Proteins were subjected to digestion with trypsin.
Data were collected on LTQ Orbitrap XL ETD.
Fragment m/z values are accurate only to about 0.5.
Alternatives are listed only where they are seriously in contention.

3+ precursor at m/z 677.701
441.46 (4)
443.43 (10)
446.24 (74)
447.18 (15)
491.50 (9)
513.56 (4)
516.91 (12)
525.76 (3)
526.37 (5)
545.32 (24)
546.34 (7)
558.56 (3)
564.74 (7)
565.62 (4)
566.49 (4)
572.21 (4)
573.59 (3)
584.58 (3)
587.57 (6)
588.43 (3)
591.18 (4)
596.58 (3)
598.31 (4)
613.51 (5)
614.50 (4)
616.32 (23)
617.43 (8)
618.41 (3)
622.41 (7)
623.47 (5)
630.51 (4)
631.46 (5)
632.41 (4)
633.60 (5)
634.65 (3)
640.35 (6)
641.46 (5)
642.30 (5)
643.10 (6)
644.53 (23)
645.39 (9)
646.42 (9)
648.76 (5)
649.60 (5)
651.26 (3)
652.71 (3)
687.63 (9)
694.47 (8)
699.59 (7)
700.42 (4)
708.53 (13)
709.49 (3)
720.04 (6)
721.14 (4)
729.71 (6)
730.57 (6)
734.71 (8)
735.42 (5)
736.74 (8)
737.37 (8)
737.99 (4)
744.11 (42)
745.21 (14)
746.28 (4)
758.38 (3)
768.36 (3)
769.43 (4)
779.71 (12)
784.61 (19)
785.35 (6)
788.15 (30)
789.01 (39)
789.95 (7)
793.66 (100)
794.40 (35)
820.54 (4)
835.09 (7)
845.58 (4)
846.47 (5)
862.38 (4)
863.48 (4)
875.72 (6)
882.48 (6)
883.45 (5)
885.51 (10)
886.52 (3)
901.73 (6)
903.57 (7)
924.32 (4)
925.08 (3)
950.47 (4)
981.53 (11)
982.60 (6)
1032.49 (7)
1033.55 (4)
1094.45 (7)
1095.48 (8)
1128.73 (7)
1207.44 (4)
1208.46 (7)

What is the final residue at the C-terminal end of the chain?
The residue is arginine (R).

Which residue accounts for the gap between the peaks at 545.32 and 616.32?
Gap of 71.00 observed, consistent with residue mass 71.04 for alanine (A).

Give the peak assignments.
446.24 -> y4, 545.32 -> y5, 616.32 -> y6, 846.47 -> y8, 640.35 -> b5, 769.43 -> b6, 882.48 -> b7, 981.53 -> b8, 491.50 -> b8 2+, 708.53 -> b12 2+, 744.11 -> b13 2+, 793.66 -> b14 2+, 885.51 -> b16 2+, 598.31 -> y6-H2O, 443.43 -> y9-H2O 2+, 516.91 -> y10-H2O 2+, 784.61 -> b14-H2O 2+, 447.18 -> y4 M+1, 546.34 -> y5 M+1, 617.43 -> y6 M+1, 982.60 -> b8 M+1

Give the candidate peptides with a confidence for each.
1. LRELQEIVFGTEAVPSSR - very strong

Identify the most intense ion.
The peak at m/z 793.66 is assigned to b14 2+, which represents the first 14 residues (LRELQEIVFGTEAV), charge 2+.

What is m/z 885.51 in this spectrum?
m/z 885.51 is b16 2+: the first 16 residues (LRELQEIVFGTEAVPS), charge 2+.

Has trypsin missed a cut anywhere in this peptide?
1, namely after R2.